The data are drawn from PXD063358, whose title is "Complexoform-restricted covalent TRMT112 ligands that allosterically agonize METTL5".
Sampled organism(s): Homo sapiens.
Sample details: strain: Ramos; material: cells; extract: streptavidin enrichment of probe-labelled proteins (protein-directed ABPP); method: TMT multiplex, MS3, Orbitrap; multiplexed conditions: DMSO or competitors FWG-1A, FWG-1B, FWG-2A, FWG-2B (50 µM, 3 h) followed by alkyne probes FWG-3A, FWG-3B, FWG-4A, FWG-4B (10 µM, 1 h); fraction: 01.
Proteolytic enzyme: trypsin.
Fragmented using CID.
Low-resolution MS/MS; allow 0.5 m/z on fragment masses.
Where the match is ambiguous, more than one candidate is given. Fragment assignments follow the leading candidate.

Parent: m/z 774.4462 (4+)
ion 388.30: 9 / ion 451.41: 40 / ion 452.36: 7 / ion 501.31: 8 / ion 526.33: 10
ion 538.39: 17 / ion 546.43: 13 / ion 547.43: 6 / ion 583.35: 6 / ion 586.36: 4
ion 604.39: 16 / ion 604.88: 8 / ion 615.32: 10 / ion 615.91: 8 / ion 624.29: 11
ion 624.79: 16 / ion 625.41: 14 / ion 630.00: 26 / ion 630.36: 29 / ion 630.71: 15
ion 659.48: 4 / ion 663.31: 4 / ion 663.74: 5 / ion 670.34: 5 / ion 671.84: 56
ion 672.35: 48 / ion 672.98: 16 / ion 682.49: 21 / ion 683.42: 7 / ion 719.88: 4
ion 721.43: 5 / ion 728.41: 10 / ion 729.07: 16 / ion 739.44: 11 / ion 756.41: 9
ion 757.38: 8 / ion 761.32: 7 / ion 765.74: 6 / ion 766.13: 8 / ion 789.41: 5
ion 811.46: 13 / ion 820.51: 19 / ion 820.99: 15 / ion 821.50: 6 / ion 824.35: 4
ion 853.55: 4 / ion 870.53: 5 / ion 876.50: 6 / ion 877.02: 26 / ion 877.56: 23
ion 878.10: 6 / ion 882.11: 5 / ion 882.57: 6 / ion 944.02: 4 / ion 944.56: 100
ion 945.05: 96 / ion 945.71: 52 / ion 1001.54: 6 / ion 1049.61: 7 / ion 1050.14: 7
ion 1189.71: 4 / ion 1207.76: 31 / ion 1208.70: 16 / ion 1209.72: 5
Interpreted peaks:
451.41: y1 +K(+304.21)
538.39: y2 +S
625.41: y3 +S
682.49: y4 +G
811.46: y5 +E
1207.76: y9
604.39: y9++
820.51: y10++ +K(+304.21)
877.02: y11++ +L
789.41: b4
1001.54: b6 +IV
501.31: b6++
615.32: b8++ +NN
671.84: b9++ +L
728.41: b10++ +L
944.56: b11++ +K(+304.21)
1049.61: b13++ +PI
1189.71: y9-H2O
624.29: b3-H2O
452.36: y1 M+1
683.42: y4 M+1
1208.70: y9 M+1
Rank 1: (+304.21)-SYSM(+15.99)IVNNLLK(+304.21)PISVEGSSK(+304.21)
Match confidence: very strong, 99%
Modified residues: a TMTpro tag on the N-terminus, oxidation on M4, a TMTpro tag on K11 and a TMTpro tag on K20 | Calculated monoisotopic mass: 3093.7566 Da | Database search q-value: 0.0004 | Observed mass: 3093.756 Da